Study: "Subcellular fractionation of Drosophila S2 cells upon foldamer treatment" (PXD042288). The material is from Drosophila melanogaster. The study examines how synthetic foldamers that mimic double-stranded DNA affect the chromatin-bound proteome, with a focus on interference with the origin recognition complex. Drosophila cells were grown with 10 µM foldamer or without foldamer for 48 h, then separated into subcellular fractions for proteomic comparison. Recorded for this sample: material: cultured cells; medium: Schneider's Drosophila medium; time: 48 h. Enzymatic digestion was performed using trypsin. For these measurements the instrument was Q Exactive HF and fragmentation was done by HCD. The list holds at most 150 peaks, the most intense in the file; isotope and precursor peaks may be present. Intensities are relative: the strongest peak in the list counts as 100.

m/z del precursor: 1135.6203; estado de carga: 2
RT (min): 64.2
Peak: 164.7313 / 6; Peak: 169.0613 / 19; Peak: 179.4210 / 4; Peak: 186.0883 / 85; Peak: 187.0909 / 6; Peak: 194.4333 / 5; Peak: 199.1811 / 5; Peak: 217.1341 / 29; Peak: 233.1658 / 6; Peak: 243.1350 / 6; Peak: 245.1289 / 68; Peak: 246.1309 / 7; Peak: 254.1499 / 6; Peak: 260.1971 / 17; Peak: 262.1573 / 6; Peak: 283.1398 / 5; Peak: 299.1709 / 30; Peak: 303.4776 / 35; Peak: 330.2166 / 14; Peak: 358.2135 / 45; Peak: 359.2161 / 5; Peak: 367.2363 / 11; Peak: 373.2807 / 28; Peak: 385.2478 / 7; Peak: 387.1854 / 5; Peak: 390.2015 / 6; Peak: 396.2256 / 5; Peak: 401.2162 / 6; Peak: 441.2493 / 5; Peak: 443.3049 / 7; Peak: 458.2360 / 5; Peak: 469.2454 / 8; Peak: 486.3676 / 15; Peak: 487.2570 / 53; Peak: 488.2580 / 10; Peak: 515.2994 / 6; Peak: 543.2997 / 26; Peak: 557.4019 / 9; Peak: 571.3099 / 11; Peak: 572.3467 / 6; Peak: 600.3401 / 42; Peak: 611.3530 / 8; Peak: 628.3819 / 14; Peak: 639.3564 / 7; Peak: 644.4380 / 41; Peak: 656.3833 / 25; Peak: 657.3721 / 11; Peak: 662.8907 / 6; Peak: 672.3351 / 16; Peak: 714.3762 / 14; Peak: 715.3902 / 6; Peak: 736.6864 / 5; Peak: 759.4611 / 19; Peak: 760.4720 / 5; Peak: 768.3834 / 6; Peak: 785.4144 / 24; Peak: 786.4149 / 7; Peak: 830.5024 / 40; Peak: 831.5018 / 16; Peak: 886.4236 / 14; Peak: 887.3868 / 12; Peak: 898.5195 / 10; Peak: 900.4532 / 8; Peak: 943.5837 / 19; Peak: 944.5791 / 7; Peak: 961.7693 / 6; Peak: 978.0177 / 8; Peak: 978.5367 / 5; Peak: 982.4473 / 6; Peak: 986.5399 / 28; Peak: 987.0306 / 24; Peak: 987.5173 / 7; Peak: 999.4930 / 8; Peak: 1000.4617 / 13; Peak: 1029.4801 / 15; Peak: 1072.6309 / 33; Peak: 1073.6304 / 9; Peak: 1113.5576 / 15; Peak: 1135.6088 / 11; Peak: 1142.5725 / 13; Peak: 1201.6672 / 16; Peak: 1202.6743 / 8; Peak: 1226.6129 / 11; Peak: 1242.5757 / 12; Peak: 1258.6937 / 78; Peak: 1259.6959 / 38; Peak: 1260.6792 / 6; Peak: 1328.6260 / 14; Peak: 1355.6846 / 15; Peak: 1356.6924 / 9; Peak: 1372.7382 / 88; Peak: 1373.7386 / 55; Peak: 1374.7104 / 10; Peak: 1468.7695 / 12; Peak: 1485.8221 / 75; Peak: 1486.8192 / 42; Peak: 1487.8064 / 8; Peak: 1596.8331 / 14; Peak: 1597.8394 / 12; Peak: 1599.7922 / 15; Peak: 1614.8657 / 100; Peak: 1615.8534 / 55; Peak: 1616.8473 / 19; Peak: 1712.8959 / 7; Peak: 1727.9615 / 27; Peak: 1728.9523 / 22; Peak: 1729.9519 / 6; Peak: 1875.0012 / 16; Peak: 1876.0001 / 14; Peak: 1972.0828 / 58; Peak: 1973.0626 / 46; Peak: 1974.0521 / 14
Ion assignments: y2 at 260.1971, y3 at 373.2807, y4 at 486.3676, y5 at 557.4019, y6 at 644.4380, y7 at 759.4611, y8 at 830.5024, y9 at 943.5837, y10 at 1072.6309, y11 at 1201.6672, y12 at 1258.6937, y13 at 1372.7382, y14 at 1485.8221, y15 at 1614.8657, y16 at 1727.9615, y17 at 1875.0012, y18 at 1972.0828, y18 2+ at 986.5399, b2 at 186.0883, b3 at 299.1709, b4 at 396.2256, b5 at 543.2997, b6 at 656.3833, b7 at 785.4144, b8 at 898.5195, y13-NH3 at 1355.6846, y14-NH3 at 1468.7695, y15-H2O at 1596.8331, y18-NH3 2+ at 978.0177, b2-NH3 at 169.0613, b6-NH3 at 639.3564, b7-NH3 at 768.3834, a5 at 515.2994, a6 at 628.3819, int. PF-CO at 217.1341, int. IE at 243.1350, int. PF at 245.1289, int. LPF at 358.2135, int. SAII at 385.2478, int. FIE at 390.2015, int. PFIE at 487.2570, int. PFIEL at 600.3401, b2 M+1 at 187.0909, int. PF M+1 at 246.1309, int. LPF M+1 at 359.2161, int. PFIE M+1 at 488.2580, b7 M+1 at 786.4149, y8 M+1 at 831.5018, y9 M+1 at 944.5791, y10 M+1 at 1073.6304, y11 M+1 at 1202.6743, y12 M+1 at 1259.6959, y13-NH3 M+1 at 1356.6924, y13 M+1 at 1373.7386, y14 M+1 at 1486.8192, y15-H2O M+1 at 1597.8394, y16 M+1 at 1728.9523, y16 M+2 at 1729.9519, y17 M+1 at 1876.0001
Proposed peptides:
1. GQLPFIELNGEEIADSAIIIK 99%
Mods: none; Chemical formula: C103H168N24O33; Calculated mass: 2269.2206 Da; Precursor mass error: +2.4 ppm; Matched intensity: 72%; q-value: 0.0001; Observed mass: 2269.226 Da